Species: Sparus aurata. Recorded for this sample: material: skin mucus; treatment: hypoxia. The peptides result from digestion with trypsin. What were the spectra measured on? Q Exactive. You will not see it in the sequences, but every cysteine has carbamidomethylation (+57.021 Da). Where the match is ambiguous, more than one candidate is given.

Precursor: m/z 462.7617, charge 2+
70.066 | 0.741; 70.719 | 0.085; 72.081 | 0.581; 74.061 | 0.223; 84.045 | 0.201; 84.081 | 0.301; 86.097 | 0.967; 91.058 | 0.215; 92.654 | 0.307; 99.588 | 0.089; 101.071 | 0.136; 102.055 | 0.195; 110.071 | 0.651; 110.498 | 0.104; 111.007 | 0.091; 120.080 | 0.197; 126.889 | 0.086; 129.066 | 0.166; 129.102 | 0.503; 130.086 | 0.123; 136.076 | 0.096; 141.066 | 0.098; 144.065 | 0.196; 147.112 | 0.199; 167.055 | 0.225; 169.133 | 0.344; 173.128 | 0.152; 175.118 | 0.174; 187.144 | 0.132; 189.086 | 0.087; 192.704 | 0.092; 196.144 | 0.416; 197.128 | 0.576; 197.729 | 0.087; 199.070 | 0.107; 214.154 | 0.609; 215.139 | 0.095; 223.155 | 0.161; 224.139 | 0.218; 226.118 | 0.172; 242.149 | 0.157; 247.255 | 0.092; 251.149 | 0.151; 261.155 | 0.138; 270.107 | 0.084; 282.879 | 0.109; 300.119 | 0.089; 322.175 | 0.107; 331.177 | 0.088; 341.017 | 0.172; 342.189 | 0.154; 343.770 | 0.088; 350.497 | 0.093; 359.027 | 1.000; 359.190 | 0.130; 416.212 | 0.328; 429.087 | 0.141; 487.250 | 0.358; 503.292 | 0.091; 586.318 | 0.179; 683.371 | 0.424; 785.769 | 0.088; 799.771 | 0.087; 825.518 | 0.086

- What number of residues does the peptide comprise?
  9 amino acid residues.

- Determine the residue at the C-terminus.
  K, lysine.

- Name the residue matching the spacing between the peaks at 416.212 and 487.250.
  Difference 71.038, in line with alanine (A) (residue mass 71.037).

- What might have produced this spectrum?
  1. QLPVAGPDK | 0.99

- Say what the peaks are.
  {"70.066": "Imm-P", "72.081": "Imm-V", "84.045": "Imm-Q-17", "84.081": "Imm-K-17", "86.097": "Imm-L/I", "101.071": "a1", "129.102": "y1-18", "130.086": "y1-17", "147.112": "y1", "214.154": "a2", "224.139": "b2-18", "226.118": "int(AGP)", "242.149": "b2", "270.107": "int(GPD)", "322.175": "b3-17", "342.189": "y7(2+)", "359.190": "y3", "416.212": "y4", "487.250": "y5", "586.318": "y6", "683.371": "y7"}